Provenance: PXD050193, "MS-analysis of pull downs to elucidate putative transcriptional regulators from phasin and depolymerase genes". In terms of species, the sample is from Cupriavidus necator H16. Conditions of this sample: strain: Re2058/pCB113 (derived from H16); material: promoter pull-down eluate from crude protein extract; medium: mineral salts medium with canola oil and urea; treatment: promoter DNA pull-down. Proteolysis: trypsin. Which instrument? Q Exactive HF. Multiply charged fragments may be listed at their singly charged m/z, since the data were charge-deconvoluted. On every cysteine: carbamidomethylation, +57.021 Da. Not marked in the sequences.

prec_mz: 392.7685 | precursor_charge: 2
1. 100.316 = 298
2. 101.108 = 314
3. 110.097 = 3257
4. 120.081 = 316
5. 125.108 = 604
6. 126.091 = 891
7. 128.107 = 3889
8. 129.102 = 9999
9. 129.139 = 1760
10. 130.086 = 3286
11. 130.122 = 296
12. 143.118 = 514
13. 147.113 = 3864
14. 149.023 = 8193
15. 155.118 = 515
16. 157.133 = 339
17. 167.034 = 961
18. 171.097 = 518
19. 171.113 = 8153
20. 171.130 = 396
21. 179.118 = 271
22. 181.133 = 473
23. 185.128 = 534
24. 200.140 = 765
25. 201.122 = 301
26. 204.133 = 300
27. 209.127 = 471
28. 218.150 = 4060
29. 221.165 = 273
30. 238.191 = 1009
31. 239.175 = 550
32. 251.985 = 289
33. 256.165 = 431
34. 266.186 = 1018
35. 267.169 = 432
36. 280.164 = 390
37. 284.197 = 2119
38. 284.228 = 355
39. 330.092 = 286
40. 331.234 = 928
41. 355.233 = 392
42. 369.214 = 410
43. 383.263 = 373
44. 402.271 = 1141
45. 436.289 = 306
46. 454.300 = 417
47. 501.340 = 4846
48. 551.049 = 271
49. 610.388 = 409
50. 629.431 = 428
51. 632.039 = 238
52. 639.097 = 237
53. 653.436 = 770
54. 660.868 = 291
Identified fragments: {"y1 +K": 147.11, "y2 +A": 218.15, "y3 +I": 331.23, "y4 +A": 402.27, "y5 +V": 501.34, "y6 +K": 629.43, "b2 +(ac)-LK": 284.20, "b3 +V": 383.26, "b4 +A": 454.30, "y1-H2O": 129.10, "y1-NH3": 130.09, "y2-H2O": 200.14, "y2-NH3": 201.12, "b2-H2O": 266.19, "b2-NH3": 267.17, "b4-H2O": 436.29, "a1": 128.11, "int AIA": 256.17, "int VAIA": 355.23, "Imm-K": 101.11}
Possible sequences:
1. (ac)-LKVAIAK - 0.85
PTMs: acetylation on the N-terminus
Share of listed intensity explained: 53%
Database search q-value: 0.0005
Protein's organism: Cupriavidus necator
Measured neutral mass: 783.522 Da
Residues whose order the peaks leave open: none